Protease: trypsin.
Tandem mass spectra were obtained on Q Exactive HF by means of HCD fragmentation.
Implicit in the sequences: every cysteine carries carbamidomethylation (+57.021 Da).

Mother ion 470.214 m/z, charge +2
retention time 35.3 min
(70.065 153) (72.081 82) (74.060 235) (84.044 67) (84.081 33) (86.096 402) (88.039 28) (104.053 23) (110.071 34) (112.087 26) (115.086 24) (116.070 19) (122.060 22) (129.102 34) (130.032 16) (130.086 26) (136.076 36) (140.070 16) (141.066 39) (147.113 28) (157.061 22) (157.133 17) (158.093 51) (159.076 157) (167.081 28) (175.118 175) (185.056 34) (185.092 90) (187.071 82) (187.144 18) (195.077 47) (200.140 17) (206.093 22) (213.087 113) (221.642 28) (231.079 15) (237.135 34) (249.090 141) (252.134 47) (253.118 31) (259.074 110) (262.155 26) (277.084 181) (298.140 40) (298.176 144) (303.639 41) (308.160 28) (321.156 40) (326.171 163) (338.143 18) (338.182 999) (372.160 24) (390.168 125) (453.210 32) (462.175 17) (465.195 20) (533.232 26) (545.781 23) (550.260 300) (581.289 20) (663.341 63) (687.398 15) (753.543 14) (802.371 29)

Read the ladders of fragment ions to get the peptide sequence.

The precursor ion (m/z 470.214, charge 2+) has a neutral mass of 938.413 Da.

Start at 19.018 (water plus a proton) and follow the y series from the C-terminus:
y1 175.118: +156.100 = R
y2 338.182: +163.064 = Y
y3 453.210: +115.028 = D
y4 550.260: +97.050 = P
y5 663.341: +113.081 = L/I
Subtracting the last y ion from MH+: 276.08 = a gap that may be E + M(+15.99) (this step gives no order)

From a start of one proton (1.007), the b ions read from the N-terminal end:
b2 277.084: +276.077 = a gap that may be E + M(+15.99) (this step gives no order)
b3 390.168: +113.084 = L/I

Putting the steps together: [276.077 Da]LPDYR. This is not a full sequence. L = Leu or Ile.

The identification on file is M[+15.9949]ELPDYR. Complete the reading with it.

276.077 Da is M[+15.9949]E, whose residues add up to 276.078.
Peptide mass: 938.417 Da (calculated).

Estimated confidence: 0.99
Annotated peaks:
mz,ion
70.065,imm P
84.044,imm E-H2O
86.096,imm L/I
88.039,imm D
104.053,imm M
112.087,imm R-NH3
136.076,imm Y
158.093,y1-NH3
175.118,y1
213.087,b2-CH4SO
249.090,a2
259.074,b2-H2O
277.084,b2
321.156,y2-NH3
326.171,b3-CH4SO
338.182,y2
372.160,b3-H2O
390.168,b3
453.210,y3
533.232,y4-NH3
550.260,y4
663.341,y5